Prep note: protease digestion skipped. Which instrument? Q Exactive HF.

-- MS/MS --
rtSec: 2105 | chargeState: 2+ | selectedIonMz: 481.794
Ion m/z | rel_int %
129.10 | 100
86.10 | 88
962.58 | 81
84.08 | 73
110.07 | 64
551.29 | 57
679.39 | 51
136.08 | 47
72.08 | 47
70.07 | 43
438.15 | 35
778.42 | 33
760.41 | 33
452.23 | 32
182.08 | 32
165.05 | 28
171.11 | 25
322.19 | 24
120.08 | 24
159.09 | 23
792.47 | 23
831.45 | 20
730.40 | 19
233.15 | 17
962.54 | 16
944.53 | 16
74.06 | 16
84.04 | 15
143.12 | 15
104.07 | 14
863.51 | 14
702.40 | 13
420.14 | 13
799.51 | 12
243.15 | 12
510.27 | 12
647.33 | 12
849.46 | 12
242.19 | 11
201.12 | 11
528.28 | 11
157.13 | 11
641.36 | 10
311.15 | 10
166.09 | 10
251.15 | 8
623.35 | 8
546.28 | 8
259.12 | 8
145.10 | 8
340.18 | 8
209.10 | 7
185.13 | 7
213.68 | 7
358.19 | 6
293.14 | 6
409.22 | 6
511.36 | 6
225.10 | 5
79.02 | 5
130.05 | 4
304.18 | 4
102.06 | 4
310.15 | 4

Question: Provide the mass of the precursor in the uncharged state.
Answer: 961.573 Da, calculated as (m/z − 1.00728) × 2.

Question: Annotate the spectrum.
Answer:
y1 182.08
y4 452.23
y5 551.29
y6 679.39
y7 792.47
y8 863.51
b2 171.11
b5 511.36
a2 143.12
prec 962.58
immonium V 72.08
immonium K-NH3 84.08
immonium L/I 86.10
immonium Y 136.08

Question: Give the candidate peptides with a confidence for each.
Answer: VAIKVGGRY
Estimated confidence: firm
Apparently also in the isolation window: LAHLTGHTL, charge 2, m/z 481.77; its peaks: b2 185.13, y2 233.15, b3 322.19, y5 528.28, y6 641.36, b7 730.40, y7 778.42, b8 831.45, y8 849.46